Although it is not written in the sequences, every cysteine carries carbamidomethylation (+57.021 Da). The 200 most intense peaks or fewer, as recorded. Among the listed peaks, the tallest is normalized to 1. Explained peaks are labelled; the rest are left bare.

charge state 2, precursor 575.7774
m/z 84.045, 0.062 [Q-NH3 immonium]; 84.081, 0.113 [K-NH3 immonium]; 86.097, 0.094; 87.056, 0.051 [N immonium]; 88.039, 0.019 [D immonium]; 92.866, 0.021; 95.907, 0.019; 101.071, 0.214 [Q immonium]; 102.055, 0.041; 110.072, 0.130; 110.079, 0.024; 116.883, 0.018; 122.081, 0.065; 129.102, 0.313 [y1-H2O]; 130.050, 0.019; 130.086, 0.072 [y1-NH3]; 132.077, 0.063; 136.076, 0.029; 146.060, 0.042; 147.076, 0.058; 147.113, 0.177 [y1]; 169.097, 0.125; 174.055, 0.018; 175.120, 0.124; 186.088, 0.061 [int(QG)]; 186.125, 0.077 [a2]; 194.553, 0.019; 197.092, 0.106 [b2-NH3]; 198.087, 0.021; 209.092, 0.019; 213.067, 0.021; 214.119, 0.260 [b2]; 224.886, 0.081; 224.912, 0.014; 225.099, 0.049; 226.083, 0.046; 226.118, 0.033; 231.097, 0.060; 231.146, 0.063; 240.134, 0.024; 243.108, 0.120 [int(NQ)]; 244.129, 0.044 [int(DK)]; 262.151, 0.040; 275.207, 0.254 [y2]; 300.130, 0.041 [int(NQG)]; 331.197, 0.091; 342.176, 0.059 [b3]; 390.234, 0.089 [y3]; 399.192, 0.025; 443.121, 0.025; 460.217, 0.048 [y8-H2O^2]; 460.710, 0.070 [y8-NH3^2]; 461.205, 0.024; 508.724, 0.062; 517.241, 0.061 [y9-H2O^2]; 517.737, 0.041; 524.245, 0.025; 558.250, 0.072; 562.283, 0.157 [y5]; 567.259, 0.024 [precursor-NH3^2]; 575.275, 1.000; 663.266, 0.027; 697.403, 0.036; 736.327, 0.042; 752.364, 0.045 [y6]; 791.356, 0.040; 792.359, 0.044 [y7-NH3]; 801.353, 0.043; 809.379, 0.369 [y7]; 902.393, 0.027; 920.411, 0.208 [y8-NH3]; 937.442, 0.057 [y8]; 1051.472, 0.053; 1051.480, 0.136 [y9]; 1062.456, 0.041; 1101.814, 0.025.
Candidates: {"VNQGW(+3.99)GDDKK": "probable, 90%"}
Elemental formula: C48H75N15O18; From protein: Suppressor protein STM1 (STM1, P39015); Position in protein: 106-115; Species: Saccharomyces cerevisiae; Order not fixed by the main ion series: G6-D7

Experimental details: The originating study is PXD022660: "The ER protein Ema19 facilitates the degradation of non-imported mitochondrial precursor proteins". The study's record names Chlamydomonas reinhardtii and Saccharomyces cerevisiae. Yeast grown in full glucose medium, glass-bead lysis, GFP-Trap pull-down, on-bead trypsin digest, C18 stage tips; 30 cm C18 column, 90 min gradient, Q Exactive HF, data-dependent top15 HCD. Sample details: material: cell lysate; medium: full medium with 2% glucose; extract: GFP-Trap co-immunoprecipitation, on-bead tryptic digest. The proteins had been digested by trypsin. For these measurements the instrument was Q Exactive HF. Fragments with a clear isotope pattern were recalculated as singly charged ions.